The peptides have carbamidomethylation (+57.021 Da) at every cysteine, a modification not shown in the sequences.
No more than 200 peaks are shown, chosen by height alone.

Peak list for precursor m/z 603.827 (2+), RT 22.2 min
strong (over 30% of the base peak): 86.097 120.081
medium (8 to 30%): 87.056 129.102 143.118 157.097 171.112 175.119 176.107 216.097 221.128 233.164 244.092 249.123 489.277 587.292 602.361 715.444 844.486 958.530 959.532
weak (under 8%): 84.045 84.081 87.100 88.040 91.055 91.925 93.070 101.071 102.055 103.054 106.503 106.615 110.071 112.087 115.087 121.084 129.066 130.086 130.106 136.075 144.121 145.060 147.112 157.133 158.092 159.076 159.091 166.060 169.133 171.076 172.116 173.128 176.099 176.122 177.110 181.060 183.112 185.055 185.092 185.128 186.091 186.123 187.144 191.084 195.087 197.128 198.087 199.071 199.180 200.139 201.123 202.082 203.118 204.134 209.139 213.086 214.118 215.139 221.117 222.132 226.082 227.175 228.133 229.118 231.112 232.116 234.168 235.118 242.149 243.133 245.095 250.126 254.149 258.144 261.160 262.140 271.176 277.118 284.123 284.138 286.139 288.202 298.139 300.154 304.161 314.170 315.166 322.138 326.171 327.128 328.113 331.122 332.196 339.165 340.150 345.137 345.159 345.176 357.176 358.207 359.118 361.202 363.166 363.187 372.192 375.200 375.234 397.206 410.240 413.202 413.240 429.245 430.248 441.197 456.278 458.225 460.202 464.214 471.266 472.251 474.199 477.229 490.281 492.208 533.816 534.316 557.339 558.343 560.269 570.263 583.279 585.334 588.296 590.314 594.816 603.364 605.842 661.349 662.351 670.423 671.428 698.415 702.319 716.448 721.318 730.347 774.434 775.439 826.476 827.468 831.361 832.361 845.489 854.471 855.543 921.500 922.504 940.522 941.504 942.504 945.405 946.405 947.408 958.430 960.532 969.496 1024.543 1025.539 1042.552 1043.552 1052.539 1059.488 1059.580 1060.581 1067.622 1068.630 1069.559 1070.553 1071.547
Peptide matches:
#1 FTNELINSIR: 0.99
Mods: none; Calculated mass: 1205.6404 Da; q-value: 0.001; Precursor neutral mass: 1205.639 Da; Residues whose order the peaks leave open: none
Fragment assignments:
| m/z | ion |
|---|---|
| 84.045 | immonium E-H2O |
| 86.097 | immonium L/I |
| 87.056 | immonium N |
| 87.100 | immonium L/I 13C |
| 102.055 | immonium E |
| 112.087 | immonium R-NH3 |
| 120.081 | immonium F |
| 121.084 | immonium F 13C |
| 158.092 | y(1)-NH3 |
| 173.128 | int SI-CO |
| 175.119 | y(1) |
| 176.122 | y(1) 13C |
| 183.112 | int SI-H2O |
| 198.087 | int TN-H2O |
| 199.180 | int LI-CO |
| 200.139 | int IN-CO |
| 201.123 | int SI |
| 202.082 | int NS |
| 215.139 | int EL-CO |
| 216.097 | int TN |
| 221.128 | a(2) |
| 222.132 | a(2) 13C |
| 226.082 | int NE-H2O |
| 227.175 | int LI |
| 228.133 | int IN |
| 231.112 | b(2)-H2O |
| 232.116 | b(2)-H2O 13C |
| 243.133 | int EL |
| 244.092 | int NE |
| 245.095 | int NE 13C |
| 249.123 | b(2) |
| 250.126 | b(2) 13C |
| 271.176 | y(2)-NH3 |
| 288.202 | y(2) |
| 315.166 | int INS |
| 327.128 | int TNE-H2O |
| 339.165 | int NEL-H2O |
| 345.137 | int TNE |
| 345.159 | b(3)-H2O |
| 357.176 | int NEL |
| 358.207 | y(3)-NH3 |
| 363.166 | b(3) |
| 375.234 | y(3) |
| 458.225 | int TNEL |
| 464.214 | a(4) |
| 471.266 | y(4)-H2O |
| 472.251 | y(4)-NH3 |
| 474.199 | b(4)-H2O |
| 489.277 | y(4) |
| 490.281 | y(4) 13C |
| 492.208 | b(4) |
| 585.334 | y(5)-NH3 |
| 594.816 | prec-H2O^2 |
| 698.415 | y(6)-NH3 |
| 715.444 | y(6) |
| 716.448 | y(6) 13C |
| 826.476 | y(7)-H2O |
| 827.468 | y(7)-NH3 |
| 844.486 | y(7) |
| 845.489 | y(7) 13C |
| 940.522 | y(8)-H2O |
| 941.504 | y(8)-NH3 |
| 942.504 | y(8)-NH3 13C |
| 958.530 | y(8) |
| 959.532 | y(8) 13C |
| 960.532 | y(8) 13C2 |
| 1042.552 | y(9)-NH3 |
| 1043.552 | y(9)-NH3 13C |
| 1059.580 | y(9) |
| 1060.581 | y(9) 13C |

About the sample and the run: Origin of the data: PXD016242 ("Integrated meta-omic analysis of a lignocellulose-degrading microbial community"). The sample: organism: SEM1b microbial consortium (Ruminiclostridium thermocellum, Coprothermobacter proteolyticus, Methanothermobacter thermautotrophicus and others); material: cells from culture; medium: spruce cellulose medium; time: 18 h. Proteolysis: trypsin. Acquisition: HCD on Q Exactive.